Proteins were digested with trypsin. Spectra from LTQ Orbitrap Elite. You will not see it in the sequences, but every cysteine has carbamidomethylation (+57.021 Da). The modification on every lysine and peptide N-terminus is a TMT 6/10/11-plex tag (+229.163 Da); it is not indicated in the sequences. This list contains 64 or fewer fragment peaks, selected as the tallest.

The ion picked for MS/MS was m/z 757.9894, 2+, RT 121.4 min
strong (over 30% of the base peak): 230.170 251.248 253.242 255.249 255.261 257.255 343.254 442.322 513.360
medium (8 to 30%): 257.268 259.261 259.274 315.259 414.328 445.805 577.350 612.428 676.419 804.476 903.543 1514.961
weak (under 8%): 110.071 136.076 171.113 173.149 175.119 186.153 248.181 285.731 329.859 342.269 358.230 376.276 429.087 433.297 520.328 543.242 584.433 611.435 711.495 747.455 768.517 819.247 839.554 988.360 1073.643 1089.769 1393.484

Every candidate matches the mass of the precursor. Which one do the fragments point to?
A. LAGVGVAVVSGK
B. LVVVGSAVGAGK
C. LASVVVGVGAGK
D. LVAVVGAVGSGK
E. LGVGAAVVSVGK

Option D, LVAVVGAVGSGK. Matched ions (b and y): 4 for A, 5 for B, 3 for C, 16 for D and 3 for E.

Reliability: firm
Annotation:
230.170,cleaved tag
315.259,a1
343.254,b1
376.276,y1
414.328,a2
433.297,y2
442.322,b2
513.360,b3
520.328,y3
577.350,y4
584.433,a4
612.428,b4
676.419,y5
711.495,b5
747.455,y6
768.517,b6
804.476,y7
839.554,b7
903.543,y8
1073.643,y10
1514.961,precursor